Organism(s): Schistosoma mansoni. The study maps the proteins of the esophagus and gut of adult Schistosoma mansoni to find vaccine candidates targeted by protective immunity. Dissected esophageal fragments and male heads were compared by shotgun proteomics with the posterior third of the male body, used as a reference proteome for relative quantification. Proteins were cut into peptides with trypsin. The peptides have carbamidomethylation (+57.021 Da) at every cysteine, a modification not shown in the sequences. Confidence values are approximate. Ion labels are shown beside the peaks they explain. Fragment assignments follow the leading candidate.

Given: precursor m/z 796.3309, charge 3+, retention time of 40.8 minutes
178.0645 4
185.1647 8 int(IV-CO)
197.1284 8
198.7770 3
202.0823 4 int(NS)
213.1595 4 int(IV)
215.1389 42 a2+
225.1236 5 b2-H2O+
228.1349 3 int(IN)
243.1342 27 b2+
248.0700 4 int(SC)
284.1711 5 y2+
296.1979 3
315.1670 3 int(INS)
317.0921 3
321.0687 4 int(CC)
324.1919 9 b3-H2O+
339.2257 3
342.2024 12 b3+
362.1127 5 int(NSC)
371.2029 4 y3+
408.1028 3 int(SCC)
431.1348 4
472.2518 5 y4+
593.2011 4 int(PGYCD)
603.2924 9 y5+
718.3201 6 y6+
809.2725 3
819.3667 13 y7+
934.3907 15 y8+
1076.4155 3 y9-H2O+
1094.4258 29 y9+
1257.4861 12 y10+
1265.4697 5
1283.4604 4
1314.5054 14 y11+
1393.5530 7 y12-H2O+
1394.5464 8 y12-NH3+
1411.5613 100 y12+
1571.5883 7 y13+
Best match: EIVINSCCPGYCDTDMTSHK
Confidence in the match: 0.99
Other candidates: none
Mods: only the fixed ones
Chemical formula: C96H151N27O36S4
Calculated mass: 2385.9698 Da
Mass error: +0.5 ppm
Backbone bonds with an ion: 14 of 19